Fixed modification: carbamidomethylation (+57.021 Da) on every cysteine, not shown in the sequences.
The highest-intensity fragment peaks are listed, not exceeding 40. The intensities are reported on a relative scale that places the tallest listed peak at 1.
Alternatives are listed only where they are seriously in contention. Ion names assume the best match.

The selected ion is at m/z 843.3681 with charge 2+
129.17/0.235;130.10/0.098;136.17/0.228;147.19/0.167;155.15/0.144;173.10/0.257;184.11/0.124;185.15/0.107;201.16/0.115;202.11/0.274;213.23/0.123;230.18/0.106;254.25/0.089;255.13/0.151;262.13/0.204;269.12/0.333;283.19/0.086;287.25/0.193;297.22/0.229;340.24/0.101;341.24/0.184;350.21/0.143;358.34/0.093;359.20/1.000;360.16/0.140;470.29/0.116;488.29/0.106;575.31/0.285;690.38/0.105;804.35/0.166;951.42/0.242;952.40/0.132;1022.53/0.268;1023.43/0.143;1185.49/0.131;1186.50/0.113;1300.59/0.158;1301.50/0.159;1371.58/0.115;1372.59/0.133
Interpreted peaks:
147.19,y1
488.29,y4
575.31,y5
690.38,y6
804.35,y7
951.42,y8
1022.53,y9
1185.49,y10
1300.59,y11
1371.58,y12
202.11,b3
129.17,y1-H2O
470.29,y4-H2O
184.11,b3-H2O
297.22,b4-H2O
287.25,a4
136.17,imm(Y)
952.40,y8 13C
1023.43,y9 13C
1186.50,y10 13C
1301.50,y11 13C
Candidate: GGSIADYAFNDSDPEK
ID confidence: 0.99
Mods: none; Precursor error: -0.0 ppm; Matched intensity: 51%; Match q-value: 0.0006; From protein: GldK (pkn1_2, A0A1G5KD68); Neutral mass: 1684.722 Da; Residues the ladder does not order: G1-S3, D13-E15

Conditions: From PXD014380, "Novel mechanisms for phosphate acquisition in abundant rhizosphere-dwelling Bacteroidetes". Species: Flavobacterium sp. 316. The study asks how rhizosphere Flavobacterium acquire phosphorus. The model strain Flavobacterium johnsoniae DSM2064 was grown in triplicate cultures in minimal medium with replete or deplete phosphate, and proteins were analysed by label-free shotgun proteomics. Sample details: strain: DSM2064 (UW101); treatment: phosphate deplete; dose: 50 µM KH2PO4; medium: Minimal A medium with glucose. Digest: trypsin. The spectra were recorded on Orbitrap Fusion ETD. Low-resolution MS/MS; allow 0.5 m/z on fragment masses.